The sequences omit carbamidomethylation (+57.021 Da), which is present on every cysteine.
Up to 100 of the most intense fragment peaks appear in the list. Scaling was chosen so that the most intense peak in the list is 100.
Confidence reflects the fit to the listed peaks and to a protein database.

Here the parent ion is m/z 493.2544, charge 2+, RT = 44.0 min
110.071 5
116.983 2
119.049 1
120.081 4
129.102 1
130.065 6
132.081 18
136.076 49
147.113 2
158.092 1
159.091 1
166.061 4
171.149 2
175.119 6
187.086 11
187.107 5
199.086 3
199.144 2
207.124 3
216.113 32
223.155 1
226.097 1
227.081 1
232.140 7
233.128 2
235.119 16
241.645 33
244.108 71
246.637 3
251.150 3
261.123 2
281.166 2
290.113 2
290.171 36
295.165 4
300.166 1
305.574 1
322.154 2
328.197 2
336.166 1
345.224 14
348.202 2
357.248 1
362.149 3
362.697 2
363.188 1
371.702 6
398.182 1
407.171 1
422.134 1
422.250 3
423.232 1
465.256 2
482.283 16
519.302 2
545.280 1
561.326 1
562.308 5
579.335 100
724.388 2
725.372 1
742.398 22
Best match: GWYPHLGR [confident, 99%]
PTMs: none; Molecular formula: C47H64N14O10; Share of listed intensity explained: 82%; From protein: Lactadherin (Mfge8, P21956); Taxon: Mus musculus; Stretches of unproven order: G1-W2
Fragment annotation: 175.119 [y1], 232.140 [y2], 345.224 [y3], 482.283 [y4], 241.645 [y4^2], 579.335 [y5], 290.171 [y5^2], 742.398 [y6], 371.702 [y6^2], 244.108 [b2], 407.171 [b3], 158.092 [y1-17], 328.197 [y3-17], 465.256 [y4-17], 562.308 [y5-17], 725.372 [y6-17], 363.188 [y6-17^2], 226.097 [b2-18], 216.113 [a2], 207.124 [internal PH-28], 223.155 [internal HL-28], 233.128 [internal YP-28], 235.119 [internal PH], 251.150 [internal HL], 261.123 [internal YP], 348.202 [internal PHL], 398.182 [internal YPH], 110.071 [imm(H)], 136.076 [imm(Y)], 159.091 [imm(W)]

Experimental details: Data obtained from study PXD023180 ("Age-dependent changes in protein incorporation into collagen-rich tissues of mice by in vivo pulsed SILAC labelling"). The biological material was derived from Mus musculus. Experimental condition: treatment: pulsed SILAC heavy lysine diet. Proteins were cut into peptides with trypsin. Fragmentation method: HCD.